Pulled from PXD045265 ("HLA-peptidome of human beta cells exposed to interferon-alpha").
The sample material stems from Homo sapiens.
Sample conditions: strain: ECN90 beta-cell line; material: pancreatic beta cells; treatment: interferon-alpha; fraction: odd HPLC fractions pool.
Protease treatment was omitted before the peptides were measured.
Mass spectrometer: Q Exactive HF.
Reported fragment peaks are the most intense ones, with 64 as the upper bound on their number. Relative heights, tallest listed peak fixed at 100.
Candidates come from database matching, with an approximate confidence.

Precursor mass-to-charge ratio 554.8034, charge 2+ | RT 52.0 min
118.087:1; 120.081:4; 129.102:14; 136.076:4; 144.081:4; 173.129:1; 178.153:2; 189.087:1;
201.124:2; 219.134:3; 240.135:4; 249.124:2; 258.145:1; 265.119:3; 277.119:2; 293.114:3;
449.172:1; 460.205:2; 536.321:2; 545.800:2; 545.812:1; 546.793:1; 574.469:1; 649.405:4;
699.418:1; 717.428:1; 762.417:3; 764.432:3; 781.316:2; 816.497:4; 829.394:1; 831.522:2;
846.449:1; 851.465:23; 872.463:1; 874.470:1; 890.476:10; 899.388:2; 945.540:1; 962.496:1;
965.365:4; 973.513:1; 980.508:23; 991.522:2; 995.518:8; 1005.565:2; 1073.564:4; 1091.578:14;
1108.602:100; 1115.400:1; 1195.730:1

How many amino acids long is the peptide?
It contains 9 residues.

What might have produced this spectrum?
KESDLTFRL - 99%

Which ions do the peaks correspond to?
536.321 is y4, 649.405 is y5 +L, 764.432 is y6 +D, 851.465 is y7 +S, 980.508 is y8 +E, 258.145 is b2 +KE, 460.205 is b4 +SD, 962.496 is y8-H2O, 240.135 is b2-H2O, 545.800 is prec-H2O++, 1108.602 is prec, 120.081 is F immonium
Probable co-eluting peptide: YEVRLTQTV (2+, m/z 554.80): 118.087 is y1, 219.134 is y2, 293.114 is b2, 717.428 is y6, 762.417 is b6, 816.497 is y7, 890.476 is b7, 945.540 is y8, 991.522 is b8